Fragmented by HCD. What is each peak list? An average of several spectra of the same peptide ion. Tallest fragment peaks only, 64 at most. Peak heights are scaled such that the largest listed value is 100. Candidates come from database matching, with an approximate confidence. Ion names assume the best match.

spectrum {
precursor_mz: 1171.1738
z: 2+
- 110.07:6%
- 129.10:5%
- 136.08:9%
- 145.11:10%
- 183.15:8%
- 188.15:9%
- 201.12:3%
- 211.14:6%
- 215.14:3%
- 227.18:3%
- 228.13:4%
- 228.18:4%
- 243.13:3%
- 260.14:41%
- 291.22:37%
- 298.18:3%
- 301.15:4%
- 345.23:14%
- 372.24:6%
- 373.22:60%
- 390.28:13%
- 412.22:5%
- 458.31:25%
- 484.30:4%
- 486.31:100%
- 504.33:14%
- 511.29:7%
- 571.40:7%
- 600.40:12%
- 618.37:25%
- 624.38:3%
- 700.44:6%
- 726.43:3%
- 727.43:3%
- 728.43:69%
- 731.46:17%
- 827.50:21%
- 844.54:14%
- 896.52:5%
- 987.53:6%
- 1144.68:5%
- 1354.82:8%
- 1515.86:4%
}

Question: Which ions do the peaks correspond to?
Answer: 145.11 (intact tag); 183.15 (internal-PI-CO); 201.12 (internal-IS); 211.14 (internal-PI); 215.14 (internal-LE-CO); 227.18 (internal-IL); 228.13 (internal-LN); 243.13 (internal-LE); 260.14 (b1); 291.22 (y1); 298.18 (internal-PIS); 301.15 (internal-SNV); 345.23 (a2); 373.22 (b2); 390.28 (y2); 412.22 (internal-PISN); 458.31 (a3); 486.31 (b3); 504.33 (y3); 511.29 (internal-PISNV); 618.37 (y4); 624.38 (internal-PISNVL); 700.44 (a5); 728.43 (b5); 731.46 (y5); 827.50 (b6); 844.54 (y6); 987.53 (b7); 1144.68 (y9); 1354.82 (y11)

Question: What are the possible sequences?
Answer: [+144.1021]-DILLEVC[+57.0215]PISNVLLNNVK[+144.1021]
Conf.: 99%
Alternatives: nothing close

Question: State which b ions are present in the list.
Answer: b1, b2, b3, b5, b6 and b7.

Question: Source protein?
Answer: Adenosine deaminase (ADA, Q8IJA9), residues 275 to 292.

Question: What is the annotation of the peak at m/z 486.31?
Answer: The peak at m/z 486.31 is the ion b3, which here means the first 3 residues (DIL), charge 1+.